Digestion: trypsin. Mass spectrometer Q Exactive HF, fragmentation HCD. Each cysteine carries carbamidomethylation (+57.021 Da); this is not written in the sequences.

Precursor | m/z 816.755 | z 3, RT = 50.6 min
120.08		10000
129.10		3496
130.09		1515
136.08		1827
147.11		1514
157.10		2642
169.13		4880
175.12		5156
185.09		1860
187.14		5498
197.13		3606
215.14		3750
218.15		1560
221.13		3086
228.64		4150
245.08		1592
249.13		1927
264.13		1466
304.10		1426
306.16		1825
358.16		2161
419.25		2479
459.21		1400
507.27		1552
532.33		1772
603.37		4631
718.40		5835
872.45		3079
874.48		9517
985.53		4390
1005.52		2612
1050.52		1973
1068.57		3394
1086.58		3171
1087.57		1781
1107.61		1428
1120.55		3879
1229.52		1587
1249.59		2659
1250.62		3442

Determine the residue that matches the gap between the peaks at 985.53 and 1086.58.
The spacing comes out at 101.05. That corresponds to threonine (T), residue mass 101.05.

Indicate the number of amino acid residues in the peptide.
Length: 22 residues.

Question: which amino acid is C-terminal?
R, that is, arginine.

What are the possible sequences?
GESLRDTLLTLEDMGVDAIIMR, probability 99%

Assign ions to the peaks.
129.10: internal-GV-28
157.10: internal-GV
175.12: y1
187.14: internal-TL-28
197.13: internal-TL-18
215.14: internal-TL
245.08: internal-ED
304.10: internal-DMG
306.16: y2
358.16: internal-LED
419.25: y3
459.21: internal-TLED
532.33: y4
603.37: y5
718.40: y6
872.45: b8
874.48: y8
985.53: b9
1005.52: y9
1068.57: b10-18
1086.58: b10
1120.55: y10
1249.59: y11

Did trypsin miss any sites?
1, on the C-terminal side of R5.

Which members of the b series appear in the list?
b8, b9 and b10.

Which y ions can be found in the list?
y1, y2, y3, y4, y5, y6, y8, y9, y10 and y11.